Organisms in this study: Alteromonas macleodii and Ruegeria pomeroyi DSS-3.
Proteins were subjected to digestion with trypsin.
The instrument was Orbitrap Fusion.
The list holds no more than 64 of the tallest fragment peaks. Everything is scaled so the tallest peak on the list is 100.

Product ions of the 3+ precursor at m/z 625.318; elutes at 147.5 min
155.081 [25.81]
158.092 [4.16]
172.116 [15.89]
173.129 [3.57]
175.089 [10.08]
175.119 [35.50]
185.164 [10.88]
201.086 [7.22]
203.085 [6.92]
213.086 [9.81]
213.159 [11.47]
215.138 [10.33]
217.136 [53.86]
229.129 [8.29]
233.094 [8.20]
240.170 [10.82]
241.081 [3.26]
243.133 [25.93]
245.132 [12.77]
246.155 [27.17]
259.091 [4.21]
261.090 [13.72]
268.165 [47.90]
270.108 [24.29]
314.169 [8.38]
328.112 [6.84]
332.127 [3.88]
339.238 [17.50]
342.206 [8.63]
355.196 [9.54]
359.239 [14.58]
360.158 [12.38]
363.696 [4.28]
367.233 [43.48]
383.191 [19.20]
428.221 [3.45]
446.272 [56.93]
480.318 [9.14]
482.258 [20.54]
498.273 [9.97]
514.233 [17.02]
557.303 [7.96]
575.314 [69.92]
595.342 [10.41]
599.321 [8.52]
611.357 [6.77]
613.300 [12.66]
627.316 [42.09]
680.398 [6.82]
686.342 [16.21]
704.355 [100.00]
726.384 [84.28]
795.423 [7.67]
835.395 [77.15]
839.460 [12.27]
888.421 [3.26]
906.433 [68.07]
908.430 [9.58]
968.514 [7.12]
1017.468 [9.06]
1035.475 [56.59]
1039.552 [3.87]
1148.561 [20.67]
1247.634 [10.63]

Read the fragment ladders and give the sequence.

For the precursor at m/z 625.318 in charge state 3+, the neutral mass is 1872.932 Da.

Take water plus a proton (19.018) as the start and read the y series from the C-terminus:
y1 175.119: +156.101 = R
y2 246.155: +71.036 = A
y3 359.239: +113.084 = L/I
y4 446.272: +87.033 = S
y5 575.314: +129.042 = E
y6 704.355: +129.041 = E
y7 835.395: +131.040 = M
y8 906.433: +71.038 = A
y9 1035.475: +129.042 = E
y10 1148.561: +113.086 = L/I
y11 1247.634: +99.073 = V
Interval from the last y ion to the full peptide (MH+): 626.31 = a gap, left open

b series, read from the N-terminus, starting from a proton (1.007):
b2 245.132: +244.125 = a mass that would fit F + P, or L/I + M
b3 360.158: +115.026 = D
b5 514.233: +154.075 = a mass that would fit G + P
b6 627.316: +113.083 = L/I
b7 726.384: +99.068 = V
b8 839.460: +113.076 = L/I
b9 968.514: +129.054 = E
b10 1039.552: +71.038 = A

Result: [244.125 Da]D[154.075 Da]LVLEAMEESLAR, incomplete where a mass is shown. I and L are not distinguished.

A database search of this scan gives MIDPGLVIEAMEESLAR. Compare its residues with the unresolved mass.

244.125: MI, 244.125 by calculation
154.075: PG, 154.074 by calculation
Whole peptide: calculated 1872.933 Da, measured 1872.932.

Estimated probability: 99%
Fragment assignments:
175.119 y1
246.155 y2
359.239 y3
446.272 y4
575.314 y5
704.355 y6
835.395 y7
906.433 y8
1035.475 y9
1148.561 y10
1247.634 y11
245.132 b2
360.158 b3
514.233 b5
627.316 b6
726.384 b7
839.460 b8
968.514 b9
1039.552 b10
158.092 y1-NH3
229.129 y2-NH3
557.303 y5-H2O
686.342 y6-H2O
888.421 y8-H2O
1017.468 y9-H2O
217.136 a2
599.321 a6
155.081 internal-PG
175.089 internal-AM-CO
185.164 internal-LV-CO
201.086 internal-EA
203.085 internal-AM
213.086 internal-DP
213.159 internal-LV
215.138 internal-IE-CO
233.094 internal-ME-CO
241.081 internal-EE-H2O
243.133 internal-IE
259.091 internal-EE
261.090 internal-ME
268.165 internal-PGL
270.108 internal-DPG
314.169 internal-IEA
332.127 internal-EAM
367.233 internal-PGLV
383.191 internal-IDPG
480.318 internal-PGLVI